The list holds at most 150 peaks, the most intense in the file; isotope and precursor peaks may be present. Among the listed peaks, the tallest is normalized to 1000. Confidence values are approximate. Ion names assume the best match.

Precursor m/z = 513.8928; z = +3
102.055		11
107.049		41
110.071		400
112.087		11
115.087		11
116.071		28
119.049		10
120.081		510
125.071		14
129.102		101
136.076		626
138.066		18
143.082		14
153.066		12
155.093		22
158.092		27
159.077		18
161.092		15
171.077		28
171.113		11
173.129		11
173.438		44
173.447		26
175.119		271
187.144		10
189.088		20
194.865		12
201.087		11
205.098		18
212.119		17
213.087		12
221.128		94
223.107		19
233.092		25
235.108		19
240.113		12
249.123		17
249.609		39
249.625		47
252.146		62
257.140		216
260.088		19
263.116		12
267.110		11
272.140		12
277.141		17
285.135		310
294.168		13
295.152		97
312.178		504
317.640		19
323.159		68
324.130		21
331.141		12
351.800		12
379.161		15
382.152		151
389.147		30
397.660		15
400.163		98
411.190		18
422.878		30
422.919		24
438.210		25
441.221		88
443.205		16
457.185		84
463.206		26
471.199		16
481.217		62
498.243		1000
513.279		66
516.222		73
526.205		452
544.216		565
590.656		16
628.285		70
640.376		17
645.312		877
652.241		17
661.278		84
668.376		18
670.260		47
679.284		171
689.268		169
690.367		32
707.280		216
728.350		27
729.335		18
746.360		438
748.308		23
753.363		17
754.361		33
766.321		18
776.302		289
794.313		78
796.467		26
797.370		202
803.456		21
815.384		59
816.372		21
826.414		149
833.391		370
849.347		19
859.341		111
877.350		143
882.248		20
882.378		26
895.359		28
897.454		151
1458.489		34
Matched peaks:
m/z 102.055: E immonium
m/z 110.071: H immonium
m/z 112.087: R-NH3 immonium
m/z 120.081: F immonium
m/z 136.076: Y immonium
m/z 158.092: y1-NH3+
m/z 161.092: int(ST-CO)
m/z 171.077: int(ST-H2O)
m/z 175.119: y1+
m/z 189.088: int(ST)
m/z 205.098: int(FG)
m/z 221.128: int(TF-CO)
m/z 249.123: int(TF)
m/z 249.625: y4++
m/z 257.140: a2+
m/z 260.088: int(DGS)
m/z 267.110: int(EH)
m/z 285.135: b2+
m/z 294.168: y2-H2O+
m/z 295.152: y2-NH3+
m/z 312.178: y2+
m/z 323.159: y5++
m/z 324.130: int(GEH)
m/z 382.152: b3-H2O+
m/z 397.660: b7++
m/z 400.163: b3+
m/z 441.221: y3+
m/z 457.185: b4+
m/z 471.199: int(FGEH)
m/z 481.217: y4-NH3+
m/z 498.243: y4+
m/z 516.222: a5+
m/z 526.205: b5-H2O+
m/z 544.216: b5+
m/z 628.285: y5-NH3+
m/z 645.312: y5+
m/z 679.284: a6+
m/z 689.268: b6-H2O+
m/z 707.280: b6+
m/z 728.350: y6-H2O+
m/z 729.335: y6-NH3+
m/z 746.360: y6+
m/z 766.321: a7+
m/z 776.302: b7-H2O+
m/z 794.313: b7+
m/z 815.384: y7-H2O+
m/z 816.372: y7-NH3+
m/z 833.391: y7+
m/z 877.350: b8-H2O+
m/z 895.359: b8+
Sequences that fit:
- HFDGSYSTFGEHR (confidence 99%)
Modifications: none | Elemental formula: C68H90N20O22 | Share of listed intensity explained: 82% | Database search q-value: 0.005 | Organism: Bos taurus | Precursor neutral mass: 1538.657 Da

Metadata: The sample was sourced from Homo sapiens. Take into account that no protease digestion was applied to these peptides. Acquired on Orbitrap Fusion.